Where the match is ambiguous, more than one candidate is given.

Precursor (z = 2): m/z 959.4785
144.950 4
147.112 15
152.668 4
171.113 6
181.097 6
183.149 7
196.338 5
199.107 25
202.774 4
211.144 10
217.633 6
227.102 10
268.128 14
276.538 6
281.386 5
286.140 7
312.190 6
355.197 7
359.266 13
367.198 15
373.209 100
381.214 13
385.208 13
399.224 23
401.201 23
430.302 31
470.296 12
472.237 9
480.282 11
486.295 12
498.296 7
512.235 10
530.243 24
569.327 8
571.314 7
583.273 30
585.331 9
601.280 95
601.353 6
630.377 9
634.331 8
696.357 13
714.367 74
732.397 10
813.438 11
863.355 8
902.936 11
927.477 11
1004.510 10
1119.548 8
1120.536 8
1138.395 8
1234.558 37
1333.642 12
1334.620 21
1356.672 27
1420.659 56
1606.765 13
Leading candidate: IPTSVSVDDSGQVM(+15.99)IPEK (confidence 99%)
Calculated mass: 1916.9401 Da
Precursor mass error: +1.2 ppm
Explained intensity: 52%
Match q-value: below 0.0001
Residues whose order the peaks leave open: S10-Q12, V13-M14, P16-E17
Peak annotations:
147.112 → y1
373.209 → y3
486.295 → y4
732.397 → y6
1004.510 → y9
1119.548 → y10
1234.558 → y11
1333.642 → y12
1420.659 → y13
1606.765 → y15
902.936 → y17 2+
211.144 → b2
312.190 → b3
399.224 → b4
498.296 → b5
585.331 → b6
355.197 → y3-H2O
569.327 → y5-CH4SO
1356.672 → y13-CH4SO
381.214 → b4-H2O
480.282 → b5-H2O
183.149 → a2
470.296 → a5
927.477 → prec-CH4SO 2+
268.128 → int(PTS-H2O)
286.140 → int(PTS)
385.208 → int(PTSV)
401.201 → int(VSVD)
472.237 → int(PTSVS)

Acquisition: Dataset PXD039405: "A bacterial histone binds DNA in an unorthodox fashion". Experimental condition: organism: Bdellovibrio bacteriovorus; material: cells; extract: whole cell extract; method: Q Exactive, HCD, 120 min gradient. The protease used was trypsin. Precursors were fragmented using HCD.